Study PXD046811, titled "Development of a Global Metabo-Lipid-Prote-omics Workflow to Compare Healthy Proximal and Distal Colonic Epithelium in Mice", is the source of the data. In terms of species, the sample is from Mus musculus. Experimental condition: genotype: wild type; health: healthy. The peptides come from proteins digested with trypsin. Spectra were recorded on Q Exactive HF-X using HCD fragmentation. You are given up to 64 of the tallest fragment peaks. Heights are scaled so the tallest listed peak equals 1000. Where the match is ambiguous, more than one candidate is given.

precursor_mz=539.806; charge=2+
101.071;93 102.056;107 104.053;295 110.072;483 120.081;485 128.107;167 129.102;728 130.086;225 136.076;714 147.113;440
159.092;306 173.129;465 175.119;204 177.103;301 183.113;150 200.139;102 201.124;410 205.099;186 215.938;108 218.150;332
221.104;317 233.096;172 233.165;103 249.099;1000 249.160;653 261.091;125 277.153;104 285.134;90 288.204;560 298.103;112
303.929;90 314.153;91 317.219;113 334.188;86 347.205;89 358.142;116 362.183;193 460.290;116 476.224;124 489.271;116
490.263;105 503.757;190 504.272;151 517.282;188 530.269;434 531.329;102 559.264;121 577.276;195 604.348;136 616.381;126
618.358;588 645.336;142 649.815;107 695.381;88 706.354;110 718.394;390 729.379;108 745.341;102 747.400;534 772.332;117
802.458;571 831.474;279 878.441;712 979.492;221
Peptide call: YLWNNIKK
How sure: almost certain
Alternatives: none
Modified residues: none; Bonds covered: 4 of 7; Stretches of unproven order: Y1-L2, N5-K7
Peak identities:
mz,ion
147.113,y1
616.381,y5
802.458,y6
277.153,b2
577.276,b4
129.102,y1-H2O
130.086,y1-NH3
559.264,b4-H2O
249.160,a2
136.076,imm. Y
159.092,imm. W